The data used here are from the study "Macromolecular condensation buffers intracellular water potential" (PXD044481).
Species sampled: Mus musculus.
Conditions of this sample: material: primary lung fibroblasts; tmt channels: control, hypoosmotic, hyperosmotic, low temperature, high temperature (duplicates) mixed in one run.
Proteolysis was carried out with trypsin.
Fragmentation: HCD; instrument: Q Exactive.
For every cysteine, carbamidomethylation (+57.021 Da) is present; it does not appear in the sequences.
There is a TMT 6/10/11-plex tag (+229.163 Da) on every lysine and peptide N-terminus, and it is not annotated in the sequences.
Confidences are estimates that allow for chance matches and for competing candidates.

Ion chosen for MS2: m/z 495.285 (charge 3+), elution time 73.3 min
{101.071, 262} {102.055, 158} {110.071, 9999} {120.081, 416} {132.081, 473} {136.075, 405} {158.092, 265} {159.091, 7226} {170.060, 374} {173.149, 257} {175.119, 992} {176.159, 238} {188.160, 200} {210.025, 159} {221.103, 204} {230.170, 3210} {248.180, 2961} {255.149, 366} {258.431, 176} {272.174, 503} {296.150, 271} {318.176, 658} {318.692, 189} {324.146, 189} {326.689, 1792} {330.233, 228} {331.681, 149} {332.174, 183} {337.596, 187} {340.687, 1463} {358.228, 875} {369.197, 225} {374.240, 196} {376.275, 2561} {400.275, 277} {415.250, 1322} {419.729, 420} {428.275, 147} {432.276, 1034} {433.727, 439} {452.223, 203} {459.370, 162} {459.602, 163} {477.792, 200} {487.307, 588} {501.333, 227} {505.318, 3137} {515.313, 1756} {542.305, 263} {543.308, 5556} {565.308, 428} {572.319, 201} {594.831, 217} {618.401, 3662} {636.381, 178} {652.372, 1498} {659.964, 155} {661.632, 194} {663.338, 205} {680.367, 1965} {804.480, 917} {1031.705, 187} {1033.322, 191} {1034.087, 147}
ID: QGQHWLEK
Estimated confidence: almost certain
Chemical formula: C62[13C]8H108N16[15N]2O17
Calculated monoisotopic mass: 1482.8349 Da
Bond coverage: 7 of 7
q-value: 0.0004
Protein match: Signal peptidase complex catalytic subunit SEC11A (Sec11a, Q9R0P6)
Residues: 128-135
Precursor neutral mass: 1482.833 Da
Residues the ladder does not order: none
Fragment ions: 101.071 -> Q immonium, 102.055 -> E immonium, 110.071 -> H immonium, 159.091 -> W immonium, 230.170 -> tag ion, 296.150 -> int. HW-CO, 324.146 -> int. HW, 330.233 -> a1, 331.681 -> b4-H2O(2+), 332.174 -> b4-NH3(2+), 340.687 -> b4(2+), 358.228 -> b1, 376.275 -> y1, 415.250 -> b2, 433.727 -> b5(2+), 487.307 -> y2-H2O, 505.318 -> y2, 515.313 -> a3, 543.308 -> b3, 618.401 -> y3, 652.372 -> a4, 663.338 -> b4-NH3, 680.367 -> b4, 804.480 -> y4